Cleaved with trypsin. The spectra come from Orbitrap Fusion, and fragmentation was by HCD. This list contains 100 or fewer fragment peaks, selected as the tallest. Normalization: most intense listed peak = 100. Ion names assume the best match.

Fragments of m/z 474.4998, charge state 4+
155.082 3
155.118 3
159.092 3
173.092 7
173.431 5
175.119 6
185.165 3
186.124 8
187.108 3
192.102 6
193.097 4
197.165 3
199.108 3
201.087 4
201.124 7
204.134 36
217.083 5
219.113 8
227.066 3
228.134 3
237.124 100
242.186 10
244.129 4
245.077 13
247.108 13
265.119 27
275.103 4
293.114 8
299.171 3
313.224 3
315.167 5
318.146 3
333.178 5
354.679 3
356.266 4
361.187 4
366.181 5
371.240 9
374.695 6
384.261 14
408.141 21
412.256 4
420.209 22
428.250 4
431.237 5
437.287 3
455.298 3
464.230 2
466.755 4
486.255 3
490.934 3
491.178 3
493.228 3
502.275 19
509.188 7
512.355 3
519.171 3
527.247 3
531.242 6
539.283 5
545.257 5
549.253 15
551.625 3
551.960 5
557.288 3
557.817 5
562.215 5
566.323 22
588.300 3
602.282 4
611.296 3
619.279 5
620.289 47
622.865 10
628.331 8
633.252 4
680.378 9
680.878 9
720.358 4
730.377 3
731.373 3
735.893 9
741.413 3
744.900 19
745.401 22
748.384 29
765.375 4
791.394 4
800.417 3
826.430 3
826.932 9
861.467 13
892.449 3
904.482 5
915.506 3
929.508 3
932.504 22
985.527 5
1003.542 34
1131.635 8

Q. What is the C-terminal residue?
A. The residue is lysine (K).

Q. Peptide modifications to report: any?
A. No.

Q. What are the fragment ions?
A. 204.13 is y2, 333.18 is y3, 420.21 is y4, 549.25 is y5, 620.29 is y6, 748.38 is y7, 374.70 is y7++, 861.47 is y8, 431.24 is y8++, 932.50 is y9, 466.76 is y9++, 1003.54 is y10, 502.28 is y10++, 1131.64 is y11, 566.32 is y11++, 622.87 is y12++, 680.38 is y13++, 744.90 is y14++, 826.43 is y15++, 244.13 is b3, 892.45 is b8, 186.12 is y2-H2O, 187.11 is y2-NH3, 315.17 is y3-H2O, 531.24 is y5-H2O, 602.28 is y6-H2O, 730.38 is y7-H2O, 366.18 is y7-NH3++, 985.53 is y10-H2O, 735.89 is y14-H2O++, 633.25 is b6-H2O, 155.08 is int AT-H2O, 173.09 is int AT, 201.09 is int AE, 217.08 is int ES, 227.07 is int ED-H2O, 237.12 is int TY-CO, 242.19 is int IK, 245.08 is int ED, 247.11 is int TY-H2O, 265.12 is int TY, 275.10 is int YE-H2O, 293.11 is int YE, 313.22 is int IKA, 384.26 is int IKAA, 408.14 is int YED, 428.25 is int DIKA, 486.26 is int EDIK, 509.19 is int TYED, 680.88 is y13++ M+1, 745.40 is y14++ M+1

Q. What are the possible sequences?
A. AATYEDIKAAIKAESEGK
ID confidence: very strong

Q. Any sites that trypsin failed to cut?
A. Missed cleavage count: 2; located after K8 and K12.

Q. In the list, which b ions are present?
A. b3 and b8.

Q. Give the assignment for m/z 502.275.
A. What appears at m/z 502.275 is y10++, namely the last 10 residues (AAIKAESEGK), charge 2+.

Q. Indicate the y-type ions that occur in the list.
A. y2, y3, y4, y5, y6, y7, y8, y9, y10, y11, y12, y13, y14 and y15.